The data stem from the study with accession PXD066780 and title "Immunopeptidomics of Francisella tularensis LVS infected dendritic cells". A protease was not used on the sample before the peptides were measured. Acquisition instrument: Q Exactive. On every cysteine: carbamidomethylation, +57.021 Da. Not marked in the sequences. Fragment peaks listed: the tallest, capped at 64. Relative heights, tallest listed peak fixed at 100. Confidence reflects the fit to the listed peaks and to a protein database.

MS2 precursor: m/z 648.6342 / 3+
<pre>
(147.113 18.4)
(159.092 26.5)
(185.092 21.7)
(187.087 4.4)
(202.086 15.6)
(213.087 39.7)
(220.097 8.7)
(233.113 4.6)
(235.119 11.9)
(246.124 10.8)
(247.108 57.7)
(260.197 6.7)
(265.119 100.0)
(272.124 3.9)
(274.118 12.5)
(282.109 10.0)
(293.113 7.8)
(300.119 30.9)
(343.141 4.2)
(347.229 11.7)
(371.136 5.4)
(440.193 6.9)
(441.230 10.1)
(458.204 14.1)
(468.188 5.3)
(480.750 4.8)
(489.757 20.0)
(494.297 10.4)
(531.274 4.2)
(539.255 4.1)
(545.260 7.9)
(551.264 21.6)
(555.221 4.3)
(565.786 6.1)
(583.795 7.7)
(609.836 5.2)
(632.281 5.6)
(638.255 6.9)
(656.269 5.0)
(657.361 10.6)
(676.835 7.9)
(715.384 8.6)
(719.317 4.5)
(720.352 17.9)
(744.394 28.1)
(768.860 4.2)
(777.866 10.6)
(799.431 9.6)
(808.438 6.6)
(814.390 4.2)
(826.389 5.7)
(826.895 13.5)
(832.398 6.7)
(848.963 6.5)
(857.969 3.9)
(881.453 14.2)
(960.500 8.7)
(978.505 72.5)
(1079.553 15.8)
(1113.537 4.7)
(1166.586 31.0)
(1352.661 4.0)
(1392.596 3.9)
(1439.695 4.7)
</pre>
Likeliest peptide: EYPDSWSTPHSYFSLK (confidence 99%)
Theoretical neutral mass: 1942.8737 Da | Precursor mass error: +3.6 ppm | Share of listed intensity explained: 73% | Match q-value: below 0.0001 | Organism: Mus musculus | Order not fixed by the main ion series: E1-Y2
Interpreted peaks: a2 at 265.119 | y8 at 978.505 | PD internal at 213.087 | y10 at 1166.586 | PDS internal at 300.119 | y6 at 744.394 | W immonium at 159.092 | PD-28 internal at 185.092 | y14^3 at 551.264 | y8^2 at 489.757 | y1 at 147.113 | y12^2 at 720.352 | y9 at 1079.553 | y7 at 881.453 | SW internal at 274.118 | PH internal at 235.119 | y3 at 347.229 | SW-28 internal at 246.124 | y5 at 657.361 | y13^2 at 777.866 | y4 at 494.297 | y7^2 at 441.230 | PDS-18 internal at 282.109 | y8-18 at 960.500 | y11^2 at 676.835 | b2 at 293.113 | y10^2 at 583.795 | y2 at 260.197 | y14^2 at 826.389 | PHSYF internal at 632.281 | y8-18^2 at 480.750 | y12 at 1439.695 | PHSYFS internal at 719.317 | y13-18^2 at 768.860 | y9-18^2 at 531.274 | y11 at 1352.661